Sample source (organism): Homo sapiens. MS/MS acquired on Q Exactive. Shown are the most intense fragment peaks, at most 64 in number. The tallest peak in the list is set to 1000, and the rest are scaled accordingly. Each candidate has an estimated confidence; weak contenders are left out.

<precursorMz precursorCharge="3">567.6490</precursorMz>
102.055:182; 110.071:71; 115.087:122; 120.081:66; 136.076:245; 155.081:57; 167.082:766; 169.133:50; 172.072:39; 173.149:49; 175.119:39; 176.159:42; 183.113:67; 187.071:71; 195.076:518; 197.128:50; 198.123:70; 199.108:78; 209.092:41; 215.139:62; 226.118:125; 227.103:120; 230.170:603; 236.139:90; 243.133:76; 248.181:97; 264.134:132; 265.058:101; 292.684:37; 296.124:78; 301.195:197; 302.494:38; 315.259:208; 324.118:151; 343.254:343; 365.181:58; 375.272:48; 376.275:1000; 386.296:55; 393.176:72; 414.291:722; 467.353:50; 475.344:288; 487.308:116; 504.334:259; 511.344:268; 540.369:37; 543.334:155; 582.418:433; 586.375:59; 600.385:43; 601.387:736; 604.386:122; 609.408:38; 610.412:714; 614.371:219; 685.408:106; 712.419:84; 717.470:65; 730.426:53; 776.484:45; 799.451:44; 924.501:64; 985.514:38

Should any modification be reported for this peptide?
Yes, it has a TMT 6/10/11-plex tag on the N-terminus, phosphorylation on S6 and a TMT 6/10/11-plex tag on K11.

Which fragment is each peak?
y1 (376.275) | y2 (504.334) | y3 (601.387) | y3^2 (301.195) | y4 (730.426) | b1 (343.254) | b2 (414.291) | b3 (511.344) | b4 (610.412) | y2-NH3 (487.308) | y3-NH3^2 (292.684) | y4-H2O (712.419) | b6-H3PO4 (776.484) | a1 (315.259) | a2 (386.296) | a4 (582.418) | internal PV-CO (169.133) | internal PV (197.128) | internal PQ-CO (198.123) | internal PE-CO (199.108) | internal PE-H2O (209.092) | internal PQ (226.118) | internal PE (227.103) | internal PS(ph) (265.058) | Imm-E (102.055) | intact tag (230.170)

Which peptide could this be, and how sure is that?
  (tmt)-LAPVPS(ph)PEPQK(tmt) | 0.99

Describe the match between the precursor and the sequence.
The theoretical value, m/z 567.6511, yields a relative error of -3.8 ppm.

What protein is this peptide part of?
Chromosome alignment-maintaining phosphoprotein 1 (CHAMP1, Q96JM3), residues 199 to 209.